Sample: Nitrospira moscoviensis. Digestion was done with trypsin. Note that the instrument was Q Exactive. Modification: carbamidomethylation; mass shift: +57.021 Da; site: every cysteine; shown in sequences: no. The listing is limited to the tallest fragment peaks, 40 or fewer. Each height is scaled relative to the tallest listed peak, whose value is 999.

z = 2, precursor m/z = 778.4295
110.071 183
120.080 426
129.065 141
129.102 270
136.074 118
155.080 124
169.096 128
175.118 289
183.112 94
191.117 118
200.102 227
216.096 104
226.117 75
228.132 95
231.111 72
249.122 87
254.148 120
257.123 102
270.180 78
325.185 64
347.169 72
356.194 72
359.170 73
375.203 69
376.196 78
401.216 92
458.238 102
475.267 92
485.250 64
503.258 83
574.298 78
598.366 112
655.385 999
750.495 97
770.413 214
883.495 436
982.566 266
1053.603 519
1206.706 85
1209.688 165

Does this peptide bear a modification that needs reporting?
No modifications to list.

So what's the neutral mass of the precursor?
1554.844 Da, i.e. (m/z − 1.00728) × 2.

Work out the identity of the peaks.
- y1, 175.118
- y6, 598.366
- y7, 655.385
- y8, 770.413
- y9, 883.495
- y10, 982.566
- y11, 1053.603
- y13, 1209.688
- b2, 129.065
- b3, 200.102
- b4, 347.169
- b6, 503.258
- b7, 574.298
- b6-18, 485.250
- a6, 475.267
- int(GP), 155.080
- int(PA), 169.096
- int(GPA), 226.117
- int(GVA), 228.132
- int(VAV), 270.180
- int(PAGV), 325.185
- int(AFGV), 375.203
- F immonium, 120.080

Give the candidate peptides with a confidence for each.
GAAFGVAVLDGPAGVVR, confident, 99%

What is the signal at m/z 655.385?
The peak at m/z 655.385 is y7: the last 7 residues (GPAGVVR), charge 1+.

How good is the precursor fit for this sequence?
Calculated m/z 778.4332 implies an error of -4.7 ppm.